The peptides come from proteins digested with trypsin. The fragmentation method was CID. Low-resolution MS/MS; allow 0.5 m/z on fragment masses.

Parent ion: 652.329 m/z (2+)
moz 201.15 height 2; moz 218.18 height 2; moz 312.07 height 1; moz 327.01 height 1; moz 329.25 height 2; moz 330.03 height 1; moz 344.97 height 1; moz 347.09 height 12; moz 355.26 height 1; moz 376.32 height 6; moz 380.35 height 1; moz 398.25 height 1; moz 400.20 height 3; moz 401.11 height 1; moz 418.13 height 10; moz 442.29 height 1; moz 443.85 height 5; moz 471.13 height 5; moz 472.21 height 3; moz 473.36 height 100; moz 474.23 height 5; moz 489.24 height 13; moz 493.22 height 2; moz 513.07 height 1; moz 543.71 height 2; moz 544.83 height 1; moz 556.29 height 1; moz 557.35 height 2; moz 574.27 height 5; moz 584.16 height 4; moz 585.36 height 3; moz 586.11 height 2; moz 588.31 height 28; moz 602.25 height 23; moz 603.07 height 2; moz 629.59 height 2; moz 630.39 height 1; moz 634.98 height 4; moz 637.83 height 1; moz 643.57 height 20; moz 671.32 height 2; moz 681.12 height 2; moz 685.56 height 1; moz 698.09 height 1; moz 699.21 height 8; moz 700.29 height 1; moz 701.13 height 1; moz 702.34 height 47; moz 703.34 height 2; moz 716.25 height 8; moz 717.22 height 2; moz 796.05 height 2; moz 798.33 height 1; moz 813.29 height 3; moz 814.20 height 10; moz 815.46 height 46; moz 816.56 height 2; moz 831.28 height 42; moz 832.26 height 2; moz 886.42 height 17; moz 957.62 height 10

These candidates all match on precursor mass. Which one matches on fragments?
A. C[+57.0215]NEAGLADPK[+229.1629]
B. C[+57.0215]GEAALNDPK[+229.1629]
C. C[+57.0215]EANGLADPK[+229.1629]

Answer B: C[+57.0215]GEAALNDPK[+229.1629]. Matches (b and y ions) = 5 for A, 16 for B and 6 for C.

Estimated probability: 0.99
Marked peaks: y1 = 376.32, y2 = 473.36, y3 = 588.31, y4 = 702.34, y5 = 815.46, y6 = 886.42, y6^2 = 443.85, y7 = 957.62, y8^2 = 543.71, b2 = 218.18, b3 = 347.09, b4 = 418.13, b5 = 489.24, b6 = 602.25, b7 = 716.25, b8 = 831.28, b4-H2O = 400.20, b5-H2O = 471.13, b6-H2O = 584.16, b7-NH3 = 699.21, b8-H2O = 813.29, b8-NH3 = 814.20, a6 = 574.27, precursor-H2O^2 = 643.57, b4-H2O+i = 401.11, y2+i = 474.23, b6+i = 603.07, b7-NH3+i = 700.29, y4+i = 703.34, b7+i = 717.22, y5+i = 816.56, b8+i = 832.26